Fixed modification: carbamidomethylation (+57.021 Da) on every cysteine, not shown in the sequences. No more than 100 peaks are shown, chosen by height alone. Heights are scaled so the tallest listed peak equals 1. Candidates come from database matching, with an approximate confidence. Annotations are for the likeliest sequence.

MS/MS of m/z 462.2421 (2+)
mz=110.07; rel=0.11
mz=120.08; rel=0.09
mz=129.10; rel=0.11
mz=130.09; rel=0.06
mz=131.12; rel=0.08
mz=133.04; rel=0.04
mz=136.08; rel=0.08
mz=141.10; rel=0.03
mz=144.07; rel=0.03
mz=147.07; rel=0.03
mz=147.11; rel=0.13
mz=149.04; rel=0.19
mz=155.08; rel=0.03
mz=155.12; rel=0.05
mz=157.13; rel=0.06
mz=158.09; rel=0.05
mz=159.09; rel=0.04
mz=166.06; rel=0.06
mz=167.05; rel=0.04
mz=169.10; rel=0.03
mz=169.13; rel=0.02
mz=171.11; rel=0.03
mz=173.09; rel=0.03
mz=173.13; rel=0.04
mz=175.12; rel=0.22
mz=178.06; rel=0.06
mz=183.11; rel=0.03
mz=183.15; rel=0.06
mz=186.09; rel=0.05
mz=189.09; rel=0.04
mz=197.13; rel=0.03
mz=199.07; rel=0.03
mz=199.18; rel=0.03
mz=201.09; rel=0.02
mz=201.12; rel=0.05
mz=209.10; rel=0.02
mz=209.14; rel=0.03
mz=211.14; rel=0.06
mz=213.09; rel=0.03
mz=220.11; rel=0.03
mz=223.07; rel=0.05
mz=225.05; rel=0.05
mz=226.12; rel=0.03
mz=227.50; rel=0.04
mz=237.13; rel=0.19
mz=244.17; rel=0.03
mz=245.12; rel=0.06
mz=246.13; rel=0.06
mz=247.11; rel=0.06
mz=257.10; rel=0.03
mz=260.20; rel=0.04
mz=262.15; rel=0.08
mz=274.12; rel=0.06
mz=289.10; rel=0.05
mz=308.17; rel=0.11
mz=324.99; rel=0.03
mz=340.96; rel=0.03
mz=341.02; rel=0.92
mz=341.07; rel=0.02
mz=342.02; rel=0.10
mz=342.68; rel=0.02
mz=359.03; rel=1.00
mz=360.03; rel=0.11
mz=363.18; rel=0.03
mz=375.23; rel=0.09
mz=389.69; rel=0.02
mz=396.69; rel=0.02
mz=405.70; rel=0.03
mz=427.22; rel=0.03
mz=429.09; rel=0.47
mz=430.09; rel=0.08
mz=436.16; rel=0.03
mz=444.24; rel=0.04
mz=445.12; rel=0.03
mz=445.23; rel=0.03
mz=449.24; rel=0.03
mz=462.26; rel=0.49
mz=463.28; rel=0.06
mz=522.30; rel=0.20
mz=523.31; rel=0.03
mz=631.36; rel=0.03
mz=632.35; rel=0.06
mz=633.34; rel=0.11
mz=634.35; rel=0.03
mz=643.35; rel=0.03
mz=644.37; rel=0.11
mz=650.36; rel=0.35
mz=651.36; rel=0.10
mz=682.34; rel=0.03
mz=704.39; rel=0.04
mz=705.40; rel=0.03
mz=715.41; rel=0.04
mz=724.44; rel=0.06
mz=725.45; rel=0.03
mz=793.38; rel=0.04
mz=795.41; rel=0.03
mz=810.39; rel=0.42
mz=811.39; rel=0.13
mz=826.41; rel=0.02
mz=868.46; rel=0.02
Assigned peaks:
- immonium F, 120.08
- immonium C(cam), 133.04
- y1-NH3, 158.09
- y1, 175.12
- y2-NH3, 245.12
- y2, 262.15
- b2, 274.12
- y3, 375.23
- y6-H2O 2+, 396.69
- y6 2+, 405.70
- int(CQF), 436.16
- y4, 522.30
- y4 isotope, 523.31
- y5-H2O, 632.35
- y5-NH3, 633.34
- y5-NH3 isotope, 634.35
- y5, 650.36
- y5 isotope, 651.36
- y6, 810.39
- y6 isotope, 811.39
Best match: ICQFLSR
How sure: very strong
Molecular formula: C40H66N12O11S | Monoisotopic mass: 922.4695 Da | Matched intensity: 25% | Taxon: Bos taurus | Precursor neutral mass: 922.470 Da

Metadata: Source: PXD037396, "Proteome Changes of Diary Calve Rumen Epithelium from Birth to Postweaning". Material from Bos taurus was analysed. Sample details: strain: Holstein; material: rumen epithelium. Peptides were generated by digestion with trypsin. These are HCD spectra acquired on Q Exactive HF.